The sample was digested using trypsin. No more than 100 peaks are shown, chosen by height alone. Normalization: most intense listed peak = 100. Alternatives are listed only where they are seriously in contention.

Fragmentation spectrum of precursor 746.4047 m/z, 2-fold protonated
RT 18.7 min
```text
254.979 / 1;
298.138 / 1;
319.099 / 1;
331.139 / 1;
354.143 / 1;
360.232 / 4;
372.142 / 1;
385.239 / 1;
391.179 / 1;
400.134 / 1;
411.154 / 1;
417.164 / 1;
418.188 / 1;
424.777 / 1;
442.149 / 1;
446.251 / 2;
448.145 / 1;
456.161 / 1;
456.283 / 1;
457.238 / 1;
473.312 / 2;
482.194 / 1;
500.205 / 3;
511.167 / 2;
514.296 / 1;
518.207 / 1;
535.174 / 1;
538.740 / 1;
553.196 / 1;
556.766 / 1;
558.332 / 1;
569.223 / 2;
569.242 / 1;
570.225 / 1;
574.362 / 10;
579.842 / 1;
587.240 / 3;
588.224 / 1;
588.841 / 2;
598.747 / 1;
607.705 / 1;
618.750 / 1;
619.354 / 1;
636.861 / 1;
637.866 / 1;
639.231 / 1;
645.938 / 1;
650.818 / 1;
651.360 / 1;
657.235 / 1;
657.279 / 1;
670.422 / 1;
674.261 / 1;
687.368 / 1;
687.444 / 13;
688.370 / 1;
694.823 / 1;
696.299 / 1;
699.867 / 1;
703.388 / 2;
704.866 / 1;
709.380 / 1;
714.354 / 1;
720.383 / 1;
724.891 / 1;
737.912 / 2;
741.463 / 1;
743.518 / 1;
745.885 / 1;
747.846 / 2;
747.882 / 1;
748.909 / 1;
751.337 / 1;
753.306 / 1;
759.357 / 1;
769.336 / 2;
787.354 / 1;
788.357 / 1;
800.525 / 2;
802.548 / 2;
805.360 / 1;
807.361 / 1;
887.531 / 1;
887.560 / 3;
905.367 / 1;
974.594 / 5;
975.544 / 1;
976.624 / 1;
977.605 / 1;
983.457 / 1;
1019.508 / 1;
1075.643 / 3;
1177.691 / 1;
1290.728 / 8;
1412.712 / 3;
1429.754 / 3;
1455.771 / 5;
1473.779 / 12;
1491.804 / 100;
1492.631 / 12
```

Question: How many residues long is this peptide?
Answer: It contains 14 residues.

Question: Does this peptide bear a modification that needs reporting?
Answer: No reportable modification.

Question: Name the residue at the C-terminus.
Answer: K, lysine.

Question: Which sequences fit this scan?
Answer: SNNTTSSIITIGRK
Confidence: 0.99
Other possibilities: none

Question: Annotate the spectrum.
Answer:
| m/z | ion |
|---|---|
| 360.232 | y3 |
| 473.312 | y4 |
| 574.362 | y5 |
| 687.444 | y6 |
| 800.525 | y7 |
| 887.560 | y8 |
| 974.594 | y9 |
| 1075.643 | y10 |
| 588.841 | y11 2+ |
| 1290.728 | y12 |
| 417.164 | b4 |
| 518.207 | b5 |
| 805.360 | b8 |
| 1019.508 | b10 |
| 456.283 | y4-NH3 |
| 670.422 | y6-NH3 |
| 579.842 | y11-H2O 2+ |
| 636.861 | y12-H2O 2+ |
| 500.205 | b5-H2O |
| 587.240 | b6-H2O |
| 588.224 | b6-NH3 |
| 674.261 | b7-H2O |
| 787.354 | b8-H2O |
| 1491.804 | parent |
| 385.239 | internal-ITIG |
| 788.357 | b8-H2O isotope |

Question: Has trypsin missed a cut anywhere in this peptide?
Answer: 1: after R13.

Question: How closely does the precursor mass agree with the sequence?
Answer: Taking 746.4099 as the calculated m/z, the error equals -7.0 ppm.

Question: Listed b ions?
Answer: b4, b5, b8 and b10.